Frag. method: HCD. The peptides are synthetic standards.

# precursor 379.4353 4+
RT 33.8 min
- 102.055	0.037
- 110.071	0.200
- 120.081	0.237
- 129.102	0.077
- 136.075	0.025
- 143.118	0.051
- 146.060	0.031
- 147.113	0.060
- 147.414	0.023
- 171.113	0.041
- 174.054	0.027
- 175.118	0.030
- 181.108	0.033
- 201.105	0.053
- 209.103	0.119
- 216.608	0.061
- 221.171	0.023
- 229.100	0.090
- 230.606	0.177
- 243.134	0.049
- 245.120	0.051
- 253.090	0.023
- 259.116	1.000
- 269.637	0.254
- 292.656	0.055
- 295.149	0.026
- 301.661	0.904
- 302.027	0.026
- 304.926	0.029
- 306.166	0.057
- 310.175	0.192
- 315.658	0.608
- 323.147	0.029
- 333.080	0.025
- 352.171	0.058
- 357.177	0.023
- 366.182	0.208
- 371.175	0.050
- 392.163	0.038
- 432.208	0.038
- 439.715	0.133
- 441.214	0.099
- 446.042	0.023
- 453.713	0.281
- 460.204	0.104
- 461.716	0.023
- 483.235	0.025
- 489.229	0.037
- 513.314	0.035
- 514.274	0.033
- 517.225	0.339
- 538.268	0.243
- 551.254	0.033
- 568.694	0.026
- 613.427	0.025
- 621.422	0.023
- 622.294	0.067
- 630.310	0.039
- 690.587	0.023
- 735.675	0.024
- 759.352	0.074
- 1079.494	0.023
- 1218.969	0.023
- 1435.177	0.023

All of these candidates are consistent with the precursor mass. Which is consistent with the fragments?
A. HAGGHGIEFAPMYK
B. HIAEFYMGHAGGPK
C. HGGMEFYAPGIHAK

A, peptide HAGGHGIEFAPMYK. Matches among the b and y ions: 16 for A, 1 for B and 1 for C.

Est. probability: 99%
Fragment ions: immonium E at 102.055, immonium H at 110.071, immonium F at 120.081, y1-H2O at 129.102, immonium Y at 136.075, GI-CO internal at 143.118, y1 at 147.113, GI internal at 171.113, a2 at 181.108, PM-CO internal at 201.105, b2 at 209.103, PM internal at 229.100, b5++ at 230.606, IE internal at 243.134, b6++ at 259.116, y4++ at 269.637, a4 at 295.149, y2 at 310.175, b7++ at 315.658, b4 at 323.147, b8-H2O++ at 371.175, PMY internal at 392.163, a5 at 432.208, y3 at 441.214, b9++ at 453.713, b5 at 460.204, b10++ at 489.229, b6 at 517.225, y4 at 538.268, b7 at 630.310, b8 at 759.352